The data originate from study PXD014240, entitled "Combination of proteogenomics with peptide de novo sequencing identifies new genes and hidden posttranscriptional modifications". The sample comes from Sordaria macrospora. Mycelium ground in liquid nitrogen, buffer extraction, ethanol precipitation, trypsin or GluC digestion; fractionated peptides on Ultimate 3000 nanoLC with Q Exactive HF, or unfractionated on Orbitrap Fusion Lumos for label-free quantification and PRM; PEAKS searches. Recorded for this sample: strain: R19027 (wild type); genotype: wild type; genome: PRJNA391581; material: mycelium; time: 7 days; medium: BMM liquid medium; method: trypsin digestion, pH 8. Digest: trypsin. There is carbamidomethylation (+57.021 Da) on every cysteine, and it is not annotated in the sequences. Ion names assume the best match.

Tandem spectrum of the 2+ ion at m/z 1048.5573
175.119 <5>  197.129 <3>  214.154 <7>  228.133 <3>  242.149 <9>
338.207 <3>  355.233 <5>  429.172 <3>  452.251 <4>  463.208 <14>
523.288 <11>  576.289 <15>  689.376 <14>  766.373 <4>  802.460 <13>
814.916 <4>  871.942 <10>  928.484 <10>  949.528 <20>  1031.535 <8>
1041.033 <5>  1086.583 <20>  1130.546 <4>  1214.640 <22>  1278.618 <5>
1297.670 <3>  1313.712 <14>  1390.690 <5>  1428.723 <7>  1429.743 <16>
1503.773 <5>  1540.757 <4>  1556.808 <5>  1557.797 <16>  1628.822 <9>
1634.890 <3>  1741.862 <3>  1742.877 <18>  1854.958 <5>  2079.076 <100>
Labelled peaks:
ion	m/z
y1	175.119
a2	214.154
int IN	228.133
b2	242.149
b3-NH3	338.207
b3	355.233
int NAQD	429.172
b4-NH3	452.251
y3	463.208
b5-NH3	523.288
y4	576.289
y5	689.376
b7-NH3	766.373
y6	802.460
y7	949.528
y8	1086.583
b10-NH3	1130.546
y9	1214.640
y10	1313.712
b12-NH3	1390.690
y11	1428.723
b13-NH3	1503.773
y12	1556.808
y14	1741.862
y15	1854.958
Match: QLINAQDVQHFLLLCQR
P(correct): 99%
Runners-up: none close
Error: +0.2 ppm
Explained intensity: 51%
Cleavages seen: 13 of 16
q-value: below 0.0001
Protein match: Fatty acid synthase subunit beta (SMACR_00840, A0A8S8ZKQ6)
Residues: 1007-1023